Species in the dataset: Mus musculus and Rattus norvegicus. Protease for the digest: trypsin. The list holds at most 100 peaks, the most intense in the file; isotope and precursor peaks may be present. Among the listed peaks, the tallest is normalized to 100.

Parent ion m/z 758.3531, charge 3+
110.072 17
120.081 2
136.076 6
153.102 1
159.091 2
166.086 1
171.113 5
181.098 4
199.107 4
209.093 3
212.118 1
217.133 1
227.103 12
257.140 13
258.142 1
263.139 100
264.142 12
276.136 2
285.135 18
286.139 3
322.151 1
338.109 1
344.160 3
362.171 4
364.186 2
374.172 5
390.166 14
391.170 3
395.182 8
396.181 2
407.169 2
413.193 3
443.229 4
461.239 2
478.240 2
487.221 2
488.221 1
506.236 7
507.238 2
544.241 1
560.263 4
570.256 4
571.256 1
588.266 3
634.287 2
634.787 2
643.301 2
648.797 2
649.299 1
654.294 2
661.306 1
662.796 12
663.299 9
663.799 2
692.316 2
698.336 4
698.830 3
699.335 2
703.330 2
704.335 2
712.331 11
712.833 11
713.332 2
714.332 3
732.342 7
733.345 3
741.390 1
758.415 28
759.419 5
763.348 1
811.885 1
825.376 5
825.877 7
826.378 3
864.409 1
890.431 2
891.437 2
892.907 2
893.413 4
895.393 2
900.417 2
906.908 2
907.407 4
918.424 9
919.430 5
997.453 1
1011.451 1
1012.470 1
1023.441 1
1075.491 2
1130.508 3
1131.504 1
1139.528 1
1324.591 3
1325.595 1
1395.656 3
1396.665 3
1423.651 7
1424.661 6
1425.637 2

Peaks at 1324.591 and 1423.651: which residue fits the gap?
Measured gap 99.060 versus residue mass 99.068: a match to valine (V).

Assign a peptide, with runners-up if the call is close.
HFQFTAWPDHGVPEYPTPF 99%

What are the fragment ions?
110.072,imm. H
120.081,imm. F
136.076,imm. Y
159.091,imm. W
166.086,y1
171.113,internal PT-CO
181.098,internal PT-H2O
199.107,internal PT
209.093,internal PE-H2O
227.103,internal PE
257.140,a2
258.142,a2 isotope
263.139,y2
264.142,y2 isotope
276.136,internal FQ
285.135,b2
286.139,b2 isotope
322.151,b5-H2O(2+)
344.160,internal YPT-H2O
362.171,internal YPT
364.186,y3
390.166,internal PEY
391.170,internal PEY isotope
395.182,b3-H2O
407.169,internal PDHG
413.193,b3
443.229,y4-H2O
461.239,y4
487.221,internal PEYP
506.236,internal FTAW
507.238,internal FTAW isotope
560.263,b4
588.266,internal PEYPT
634.287,b10(2+)
634.787,b10(2+) isotope
643.301,b5-H2O
661.306,b5
662.796,b11(2+)
663.299,b11(2+) isotope
663.799,b11(2+) 2nd isotope
703.330,b12-H2O(2+)
712.331,b12(2+)
712.833,b12(2+) isotope
713.332,b12(2+) 2nd isotope
714.332,b6-H2O
732.342,b6
733.345,b6 isotope
825.376,b14(2+)
825.877,b14(2+) isotope
826.378,b14(2+) 2nd isotope
890.431,a7
891.437,a7 isotope
900.417,b7-H2O
906.908,b15(2+)
907.407,b15(2+) isotope
918.424,b7
919.430,b7 isotope
1130.508,b9
1131.504,b9 isotope
1324.591,b11
1325.595,b11 isotope
1395.656,a12
1396.665,a12 isotope
1423.651,b12
1424.661,b12 isotope

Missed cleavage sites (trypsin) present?
The peptide contains none.